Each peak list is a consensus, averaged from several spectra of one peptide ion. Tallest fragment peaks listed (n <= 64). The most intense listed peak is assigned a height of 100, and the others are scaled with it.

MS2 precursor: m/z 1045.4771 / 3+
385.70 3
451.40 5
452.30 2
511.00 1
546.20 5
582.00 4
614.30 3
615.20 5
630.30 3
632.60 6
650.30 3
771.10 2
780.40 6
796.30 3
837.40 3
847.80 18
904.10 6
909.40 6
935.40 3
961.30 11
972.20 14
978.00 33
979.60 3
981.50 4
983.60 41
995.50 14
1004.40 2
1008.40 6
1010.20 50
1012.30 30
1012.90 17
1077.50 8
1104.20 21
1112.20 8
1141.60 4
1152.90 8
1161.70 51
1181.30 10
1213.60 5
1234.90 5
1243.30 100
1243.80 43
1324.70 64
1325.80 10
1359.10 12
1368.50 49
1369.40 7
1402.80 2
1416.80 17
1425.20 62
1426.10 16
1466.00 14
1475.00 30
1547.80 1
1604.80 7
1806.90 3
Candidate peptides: {"SVVNSYYDLATDLYEYGWSQSFHFSR": 0.99}
Elemental formula: C145H196N34O45
Theoretical neutral mass: 3133.4094 Da
Explained intensity: 66%
Cleavages seen: 16 of 25
Source protein: Sterol 24-C-methyltransferase erg6 (erg6, O14321)
Position in protein: 73-98
Order taken from the database: S1-V2, L9-A10, E15-G17, S19-Q20, S21-F22, H23-R26
Fragment ions: 546.20 = y4+, 650.30 = b6+, 780.40 = y6+, 796.30 = b7-NH3+, 847.80 = y13++, 904.10 = y14++, 961.30 = y15++, 983.60 = y24+++, 995.50 = y8+, 1012.30 = y16++, 1104.20 = y18++, 1152.90 = y19-H2O++ or y19-NH3++, 1161.70 = y19++, 1181.30 = y9+, 1213.60 = b11+, 1243.30 = y20++, 1324.70 = y21++, 1359.10 = y22-H2O++, 1368.50 = y22++, 1425.20 = y23++, 1466.00 = y24-H2O++ or y24-NH3++, 1475.00 = y24++, 1604.80 = b14+, 1806.90 = y14+

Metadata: The sample was prepared from Schizosaccharomyces pombe. The peptide ions were fragmented by CID. Low-resolution MS/MS; allow 0.5 m/z on fragment masses.